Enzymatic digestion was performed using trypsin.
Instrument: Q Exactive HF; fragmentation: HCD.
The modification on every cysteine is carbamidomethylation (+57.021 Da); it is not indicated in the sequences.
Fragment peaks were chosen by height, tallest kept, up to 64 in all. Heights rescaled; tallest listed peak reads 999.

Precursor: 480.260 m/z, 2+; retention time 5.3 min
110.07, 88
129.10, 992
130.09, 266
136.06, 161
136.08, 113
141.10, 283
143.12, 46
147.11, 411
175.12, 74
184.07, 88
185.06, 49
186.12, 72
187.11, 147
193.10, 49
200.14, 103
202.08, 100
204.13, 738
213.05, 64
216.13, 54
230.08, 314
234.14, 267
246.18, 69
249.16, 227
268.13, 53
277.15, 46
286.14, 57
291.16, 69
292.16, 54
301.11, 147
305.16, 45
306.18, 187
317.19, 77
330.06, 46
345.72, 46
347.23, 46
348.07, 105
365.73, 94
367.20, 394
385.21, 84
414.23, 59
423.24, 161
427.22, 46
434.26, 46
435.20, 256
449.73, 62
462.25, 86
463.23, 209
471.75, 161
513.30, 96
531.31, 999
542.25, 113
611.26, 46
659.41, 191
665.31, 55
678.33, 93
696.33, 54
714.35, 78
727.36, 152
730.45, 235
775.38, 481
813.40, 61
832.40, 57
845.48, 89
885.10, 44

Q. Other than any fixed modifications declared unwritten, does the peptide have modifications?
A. No, there is none to report.

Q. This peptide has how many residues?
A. 9 residues long.

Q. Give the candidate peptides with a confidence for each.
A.
1. NDAKPSTVK, 99%

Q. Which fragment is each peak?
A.
| m/z | ion |
|---|---|
| 129.10 | y1-H2O |
| 130.09 | y1-NH3 |
| 147.11 | y1 |
| 202.08 | a2 |
| 213.05 | b2-NH3 |
| 230.08 | b2 |
| 246.18 | y2 |
| 268.13 | int. PST-H2O |
| 286.14 | int. PST |
| 301.11 | b3 |
| 347.23 | y3 |
| 365.73 | y7++ |
| 385.21 | int. PSTV |
| 414.23 | y8-H2O++ |
| 423.24 | y8++ |
| 434.26 | y4 |
| 471.75 | precursor-NH3++ |
| 513.30 | y5-H2O |
| 531.31 | y5 |
| 659.41 | y6 |
| 696.33 | b7-H2O |
| 714.35 | b7 |
| 730.45 | y7 |
| 845.48 | y8 |

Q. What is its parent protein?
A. Mitochondrial peculiar membrane protein 1 (MPM1, P40364), residues 207 to 215.

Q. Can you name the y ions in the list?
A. y1, y2, y3, y4, y5, y6, y7 and y8.

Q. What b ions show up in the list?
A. b2, b3 and b7.

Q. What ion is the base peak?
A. mz=531.31; ion=y5; description=the last 5 residues (PSTVK), charge 1+